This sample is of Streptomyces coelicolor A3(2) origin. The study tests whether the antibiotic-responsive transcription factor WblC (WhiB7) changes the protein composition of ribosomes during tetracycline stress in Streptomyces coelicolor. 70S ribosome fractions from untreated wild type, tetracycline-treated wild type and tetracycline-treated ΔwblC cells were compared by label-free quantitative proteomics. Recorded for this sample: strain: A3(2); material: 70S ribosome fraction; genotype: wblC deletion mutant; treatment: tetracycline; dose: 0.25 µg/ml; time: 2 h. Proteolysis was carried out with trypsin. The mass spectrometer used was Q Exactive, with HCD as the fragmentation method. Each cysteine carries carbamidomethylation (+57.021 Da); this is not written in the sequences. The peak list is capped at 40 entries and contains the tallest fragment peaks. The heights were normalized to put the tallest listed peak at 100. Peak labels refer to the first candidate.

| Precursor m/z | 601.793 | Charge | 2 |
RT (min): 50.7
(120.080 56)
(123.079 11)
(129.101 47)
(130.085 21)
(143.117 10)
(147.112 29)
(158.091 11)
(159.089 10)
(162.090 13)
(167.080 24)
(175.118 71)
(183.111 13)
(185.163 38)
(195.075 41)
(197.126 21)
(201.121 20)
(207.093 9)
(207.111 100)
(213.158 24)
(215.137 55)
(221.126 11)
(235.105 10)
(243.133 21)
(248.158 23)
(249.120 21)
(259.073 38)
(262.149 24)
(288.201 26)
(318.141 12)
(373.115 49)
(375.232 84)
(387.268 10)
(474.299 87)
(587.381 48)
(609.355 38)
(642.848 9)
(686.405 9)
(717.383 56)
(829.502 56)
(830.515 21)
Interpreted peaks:
  175.118 y1 +R
  288.201 y2 +L
  387.268 y3 +V
  474.299 y4 +S
  717.383 y6 +NE
  259.073 b2 +(pyro)-QM(ox)
  373.115 b3 +N
  158.091 y1-NH3
  195.075 b2-CH4SO
Candidates, best first:
- (pyro)-QM(ox)NLNESVLR, probability 0.99
Modified residues: cyclisation to pyroglutamate on the N-terminus and oxidation on M2; Calculated monoisotopic mass: 1201.5761 Da; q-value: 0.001; Protein: Small ribosomal subunit protein bS6 (rpsF, Q9X8U2); Protein positions: 78-87; Measured neutral mass: 1201.571 Da; Order taken from the database: Q1-M2, N5-E6